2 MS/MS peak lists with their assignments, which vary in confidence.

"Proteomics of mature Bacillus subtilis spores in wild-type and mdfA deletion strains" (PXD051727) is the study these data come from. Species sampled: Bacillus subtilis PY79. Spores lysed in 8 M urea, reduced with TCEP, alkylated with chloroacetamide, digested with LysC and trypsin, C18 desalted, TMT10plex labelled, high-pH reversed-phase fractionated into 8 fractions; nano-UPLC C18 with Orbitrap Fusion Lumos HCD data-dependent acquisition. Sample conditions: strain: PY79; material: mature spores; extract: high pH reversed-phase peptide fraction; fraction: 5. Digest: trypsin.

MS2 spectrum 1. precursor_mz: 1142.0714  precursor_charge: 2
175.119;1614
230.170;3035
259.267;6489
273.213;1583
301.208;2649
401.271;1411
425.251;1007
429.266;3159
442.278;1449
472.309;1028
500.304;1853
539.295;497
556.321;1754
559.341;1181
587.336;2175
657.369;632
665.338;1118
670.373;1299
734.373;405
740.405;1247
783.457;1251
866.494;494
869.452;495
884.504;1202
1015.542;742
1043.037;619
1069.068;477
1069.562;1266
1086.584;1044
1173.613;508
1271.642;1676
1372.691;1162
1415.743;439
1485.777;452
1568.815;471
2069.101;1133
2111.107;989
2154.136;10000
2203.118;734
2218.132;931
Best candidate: (tmt)-AQASM(ox)LTM(ox)ASLEMTNPAVR [moderate, 80%] or (tmt)-AQASM(ox)LTMASLEM(ox)TNPAVR [very low, 20%]
Peak assignments, assuming the first:
175.119: y1
230.170: cleaved tag
273.213: a1
301.208: b1
401.271: a2
425.251: y4-NH3
429.266: b2
442.278: y4
472.309: a3
500.304: b3
539.295: y5-NH3
556.321: y5
559.341: a4
587.336: b4
657.369: y6
670.373: b5-CH4SO
734.373: b5
783.457: b6-CH4SO
884.504: b7-CH4SO
1271.642: y12-CH4SO
1372.691: y13-CH4SO
1485.777: y14-CH4SO

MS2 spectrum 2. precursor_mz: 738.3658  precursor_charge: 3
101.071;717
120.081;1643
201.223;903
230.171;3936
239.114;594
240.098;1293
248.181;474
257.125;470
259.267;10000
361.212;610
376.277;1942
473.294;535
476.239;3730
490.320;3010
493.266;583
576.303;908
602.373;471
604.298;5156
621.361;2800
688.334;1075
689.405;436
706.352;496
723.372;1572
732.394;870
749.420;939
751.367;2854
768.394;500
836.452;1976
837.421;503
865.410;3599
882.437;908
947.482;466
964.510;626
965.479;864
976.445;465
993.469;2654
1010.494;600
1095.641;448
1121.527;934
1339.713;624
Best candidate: (tmt)-MDQFNQQQQSQMNK(tmt) [very high, 99%]
Stretches of unproven order: none
Peak assignments:
101.071: immonium Q
120.081: immonium F
230.171: cleaved tag
257.125: int. QQ
361.212: b1
376.277: y1
473.294: y2-NH3
476.239: b2
490.320: y2
576.303: a3
604.298: b3
621.361: y3
723.372: a4
732.394: y4-NH3
749.420: y4
751.367: b4
836.452: y5
865.410: b5
947.482: y6-NH3
964.510: y6
965.479: a6
976.445: b6-NH3
993.469: b6
1121.527: b7